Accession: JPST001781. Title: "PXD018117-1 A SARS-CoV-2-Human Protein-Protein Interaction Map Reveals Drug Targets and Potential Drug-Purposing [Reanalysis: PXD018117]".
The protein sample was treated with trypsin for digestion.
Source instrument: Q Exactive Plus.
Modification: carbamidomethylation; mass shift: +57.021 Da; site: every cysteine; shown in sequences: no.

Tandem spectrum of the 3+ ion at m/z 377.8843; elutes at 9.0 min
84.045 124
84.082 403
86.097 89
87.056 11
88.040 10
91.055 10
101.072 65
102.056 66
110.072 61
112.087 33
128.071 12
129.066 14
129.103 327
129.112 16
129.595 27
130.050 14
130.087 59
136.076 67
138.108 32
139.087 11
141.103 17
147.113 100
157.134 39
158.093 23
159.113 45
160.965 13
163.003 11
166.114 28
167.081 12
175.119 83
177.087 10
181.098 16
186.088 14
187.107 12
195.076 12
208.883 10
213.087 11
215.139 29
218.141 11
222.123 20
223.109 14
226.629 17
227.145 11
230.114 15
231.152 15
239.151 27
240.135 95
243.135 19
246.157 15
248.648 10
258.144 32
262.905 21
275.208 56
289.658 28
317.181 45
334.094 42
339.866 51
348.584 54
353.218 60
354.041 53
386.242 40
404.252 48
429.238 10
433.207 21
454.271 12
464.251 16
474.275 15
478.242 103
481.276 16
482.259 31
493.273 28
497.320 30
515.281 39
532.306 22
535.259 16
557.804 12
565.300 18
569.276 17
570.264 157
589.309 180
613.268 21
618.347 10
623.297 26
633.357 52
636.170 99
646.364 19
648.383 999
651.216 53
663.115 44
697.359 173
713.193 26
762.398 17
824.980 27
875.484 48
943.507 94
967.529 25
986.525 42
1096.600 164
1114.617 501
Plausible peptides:
1) QKLETQEKK: 99%
PTMs: none; Chemical formula: C48H86N14O17; Calculated mass: 1130.6295 Da; Backbone bonds with an ion: 7 of 8; Neutral mass: 1130.631 Da; Stretches of unproven order: Q1-K2
Fragment assignments: 84.045 -> imm. E-H2O | 84.082 -> imm. K-NH3 | 86.097 -> imm. L/I | 101.072 -> a1 | 102.056 -> imm. E | 129.103 -> y1-H2O | 129.595 -> y2-NH3²⁺ | 130.087 -> y1-NH3 | 138.108 -> y2²⁺ | 147.113 -> y1 | 239.151 -> b2-H2O | 240.135 -> b2-NH3 | 258.144 -> y4-NH3²⁺ | 275.208 -> y2 | 317.181 -> y5²⁺ | 353.218 -> b3-NH3 | 386.242 -> y3-H2O | 404.252 -> y3 | 429.238 -> y7-H2O²⁺ | 481.276 -> b4-H2O | 482.259 -> b4-NH3 | 493.273 -> b8²⁺ | 515.281 -> y4-NH3 | 532.306 -> y4 | 633.357 -> y5 | 762.398 -> y6 | 875.484 -> y7 | 967.529 -> b8-H2O